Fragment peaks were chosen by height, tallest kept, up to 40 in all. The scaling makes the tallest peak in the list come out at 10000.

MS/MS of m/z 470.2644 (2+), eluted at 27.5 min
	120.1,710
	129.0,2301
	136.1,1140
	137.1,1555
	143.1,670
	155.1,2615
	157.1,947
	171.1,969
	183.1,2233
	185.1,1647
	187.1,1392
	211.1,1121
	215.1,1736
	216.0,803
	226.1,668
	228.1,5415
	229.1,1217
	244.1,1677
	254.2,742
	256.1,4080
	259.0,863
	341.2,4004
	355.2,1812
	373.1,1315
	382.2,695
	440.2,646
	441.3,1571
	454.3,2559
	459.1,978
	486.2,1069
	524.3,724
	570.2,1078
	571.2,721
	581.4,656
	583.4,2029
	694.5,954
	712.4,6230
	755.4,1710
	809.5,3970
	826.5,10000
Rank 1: INEEISVK[Label:13C(6)15N(2)]
Reliability: high
Modified residues: a heavy SILAC label on K8 | Elemental formula: C34[13C]6H70N8[15N]2O15 | Theoretical neutral mass: 938.5164 Da | Precursor mass error: -2.3 ppm | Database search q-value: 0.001
Fragment ions:
155.1 → y1
254.2 → y2
341.2 → y3
454.3 → y4
583.4 → y5
712.4 → y6
826.5 → y7
228.1 → b2
486.2 → b4
137.1 → y1-H2O
211.1 → b2-NH3
581.4 → b5-H2O

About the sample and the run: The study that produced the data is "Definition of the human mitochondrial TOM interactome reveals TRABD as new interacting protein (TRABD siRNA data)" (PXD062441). The sample was taken from Homo sapiens. Experimental condition: strain: HEK293 Flp-In T-REx; material: whole cell lysate; medium: SILAC DMEM high glucose with 10% dialyzed FBS; time: 72 h after siRNA transfection; silac mix: TRABD siRNA versus non-targeting siRNA. Proteolysis was carried out with trypsin. Peptides were fragmented with HCD and the spectra were recorded on Orbitrap Ascend. The fragment scans are low resolution (about ±0.5 m/z).